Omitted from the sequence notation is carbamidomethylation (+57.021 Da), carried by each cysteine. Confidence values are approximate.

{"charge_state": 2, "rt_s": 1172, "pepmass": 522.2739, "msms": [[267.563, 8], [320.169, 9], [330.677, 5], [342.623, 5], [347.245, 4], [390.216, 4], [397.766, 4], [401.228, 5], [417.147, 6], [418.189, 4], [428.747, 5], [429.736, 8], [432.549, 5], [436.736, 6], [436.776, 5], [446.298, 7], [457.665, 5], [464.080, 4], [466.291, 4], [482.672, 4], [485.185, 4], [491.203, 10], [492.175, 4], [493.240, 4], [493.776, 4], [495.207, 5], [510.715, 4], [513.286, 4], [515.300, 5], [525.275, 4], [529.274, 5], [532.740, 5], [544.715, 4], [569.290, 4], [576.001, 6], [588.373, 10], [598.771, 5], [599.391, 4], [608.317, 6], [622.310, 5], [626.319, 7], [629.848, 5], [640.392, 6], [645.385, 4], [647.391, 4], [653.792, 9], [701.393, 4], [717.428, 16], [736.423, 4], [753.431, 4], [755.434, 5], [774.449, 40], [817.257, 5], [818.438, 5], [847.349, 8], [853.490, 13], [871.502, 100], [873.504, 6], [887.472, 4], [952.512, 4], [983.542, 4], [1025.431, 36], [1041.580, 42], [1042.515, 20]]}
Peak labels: 588.373 y5, 717.428 y6, 774.449 y7, 871.502 y8, 853.490 y8-H2O, 626.319 int(PGEQLT)
Ranked matches:
  GDPGEQLTVK 0.90
Modifications: none
Calculated monoisotopic mass: 1042.5295 Da
Precursor mass error: +3.6 ppm
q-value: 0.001

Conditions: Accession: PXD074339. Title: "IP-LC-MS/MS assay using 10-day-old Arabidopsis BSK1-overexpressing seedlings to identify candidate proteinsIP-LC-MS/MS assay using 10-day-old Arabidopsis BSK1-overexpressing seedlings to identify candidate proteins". Sample origin: Arabidopsis thaliana. Enzyme used for proteolysis: trypsin. Setup: timsTOF Pro, CID.